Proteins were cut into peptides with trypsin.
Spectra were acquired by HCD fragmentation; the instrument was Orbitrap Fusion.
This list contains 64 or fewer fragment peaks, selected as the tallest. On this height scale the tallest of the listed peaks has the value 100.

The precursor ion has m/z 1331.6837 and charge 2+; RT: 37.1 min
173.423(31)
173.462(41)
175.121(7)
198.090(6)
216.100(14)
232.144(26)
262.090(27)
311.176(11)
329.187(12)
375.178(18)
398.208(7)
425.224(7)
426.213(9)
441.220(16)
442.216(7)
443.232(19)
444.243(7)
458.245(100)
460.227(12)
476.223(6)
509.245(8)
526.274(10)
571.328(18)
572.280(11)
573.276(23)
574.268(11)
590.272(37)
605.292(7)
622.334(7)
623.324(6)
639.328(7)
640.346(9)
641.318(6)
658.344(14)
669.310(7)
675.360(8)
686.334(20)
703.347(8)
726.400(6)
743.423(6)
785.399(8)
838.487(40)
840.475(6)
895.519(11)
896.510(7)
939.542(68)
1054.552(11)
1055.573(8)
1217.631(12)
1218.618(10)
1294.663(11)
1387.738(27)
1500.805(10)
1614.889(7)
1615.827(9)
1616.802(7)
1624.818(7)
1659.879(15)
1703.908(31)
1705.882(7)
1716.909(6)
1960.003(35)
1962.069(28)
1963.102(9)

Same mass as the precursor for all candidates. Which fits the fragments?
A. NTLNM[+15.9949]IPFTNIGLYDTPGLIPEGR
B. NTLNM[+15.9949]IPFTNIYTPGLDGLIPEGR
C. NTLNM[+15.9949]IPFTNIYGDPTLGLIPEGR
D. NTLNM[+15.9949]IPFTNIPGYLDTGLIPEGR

A.

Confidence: high
Assignments: 458.245 (y_4); 939.542 (y_9); 838.487 (y_8); 590.272 (b_5); 1960.003 (y_18); 1387.738 (y_13); 262.090 (internal NM[+15.9949]); 232.144 (y_2); 686.334 (b_6-NH3); 443.232 (b_4); 571.328 (y_5); 441.220 (y_4-NH3); 216.100 (b_2); 460.227 (internal PFTN); 329.187 (b_3); 1217.631 (y_11); 1054.552 (y_10); 311.176 (b_3-H2O); 1500.805 (y_14); 703.347 (b_6); 675.360 (a_6); 175.121 (y_1); 1614.889 (y_15); 425.224 (b_4-H2O); 198.090 (b_2-H2O); 476.223 (internal TLNM[+15.9949])